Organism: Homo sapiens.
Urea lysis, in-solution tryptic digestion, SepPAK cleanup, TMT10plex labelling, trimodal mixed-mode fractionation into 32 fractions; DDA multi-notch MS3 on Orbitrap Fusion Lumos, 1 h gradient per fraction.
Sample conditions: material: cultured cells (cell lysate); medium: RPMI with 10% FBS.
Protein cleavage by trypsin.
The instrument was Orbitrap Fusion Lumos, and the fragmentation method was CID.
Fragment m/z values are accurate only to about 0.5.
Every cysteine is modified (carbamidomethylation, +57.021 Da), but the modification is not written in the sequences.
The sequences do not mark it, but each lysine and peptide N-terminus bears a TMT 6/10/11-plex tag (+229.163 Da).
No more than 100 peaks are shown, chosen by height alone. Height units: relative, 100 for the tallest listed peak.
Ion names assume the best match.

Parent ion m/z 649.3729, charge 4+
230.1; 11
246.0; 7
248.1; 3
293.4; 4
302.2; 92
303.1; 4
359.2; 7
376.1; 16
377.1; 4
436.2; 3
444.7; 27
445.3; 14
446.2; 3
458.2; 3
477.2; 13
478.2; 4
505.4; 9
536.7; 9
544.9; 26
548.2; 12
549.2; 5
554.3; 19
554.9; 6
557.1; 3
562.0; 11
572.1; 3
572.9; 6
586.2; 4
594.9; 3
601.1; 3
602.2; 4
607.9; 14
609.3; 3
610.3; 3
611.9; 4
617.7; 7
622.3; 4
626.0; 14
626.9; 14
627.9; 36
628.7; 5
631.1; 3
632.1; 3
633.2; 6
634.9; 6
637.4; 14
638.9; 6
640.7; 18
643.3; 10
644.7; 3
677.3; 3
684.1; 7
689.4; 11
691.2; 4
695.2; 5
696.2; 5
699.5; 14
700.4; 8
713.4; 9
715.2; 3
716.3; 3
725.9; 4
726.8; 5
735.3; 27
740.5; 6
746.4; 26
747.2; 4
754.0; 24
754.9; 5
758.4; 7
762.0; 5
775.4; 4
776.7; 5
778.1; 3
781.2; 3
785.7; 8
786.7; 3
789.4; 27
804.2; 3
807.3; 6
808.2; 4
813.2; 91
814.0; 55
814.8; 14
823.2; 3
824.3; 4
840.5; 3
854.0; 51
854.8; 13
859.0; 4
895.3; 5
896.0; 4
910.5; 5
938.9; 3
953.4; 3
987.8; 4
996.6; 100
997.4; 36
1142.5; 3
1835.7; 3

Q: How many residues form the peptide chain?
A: 18 residues long.

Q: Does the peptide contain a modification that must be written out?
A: None.

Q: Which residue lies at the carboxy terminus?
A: K (lysine).

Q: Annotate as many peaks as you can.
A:
- 376.1: y1 +K
- 302.2: y3(2+) +AR
- 775.4: y5 +GD
- 444.7: y6(2+) +L
- 544.9: y8(2+) +AE
- 609.3: y9(2+) +E
- 762.0: y12(2+) +AAY
- 713.4: y16(3+)
- 746.4: y17(3+) +V
- 458.2: b2 +EV
- 602.2: b4 +SG
- 536.7: b6(2+) +IK
- 607.9: b8(2+) +AA
- 689.4: b9(2+) +Y
- 754.0: b10(2+) +E
- 789.4: b11(2+) +A
- 854.0: b12(2+) +E
- 910.5: b13(2+) +L
- 996.6: b15(2+) +GD
- 758.4: y5-NH3
- 377.1: y1 M+1

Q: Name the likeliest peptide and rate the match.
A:
* EVSGIKAAYEAELGDARK, fairly confident

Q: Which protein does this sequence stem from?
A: Prelamin-A/C (LMNA, P02545), residues 73 to 90.

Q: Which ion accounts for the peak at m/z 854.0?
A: The identity of the m/z 854.0 peak is b12(2+): the first 12 residues (EVSGIKAAYEAE), charge 2+.

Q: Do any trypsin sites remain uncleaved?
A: Missed cleavage count: 2; located after K6 and R17.

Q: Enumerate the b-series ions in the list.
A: b2, b4, b6, b8, b9, b10, b11, b12, b13 and b15.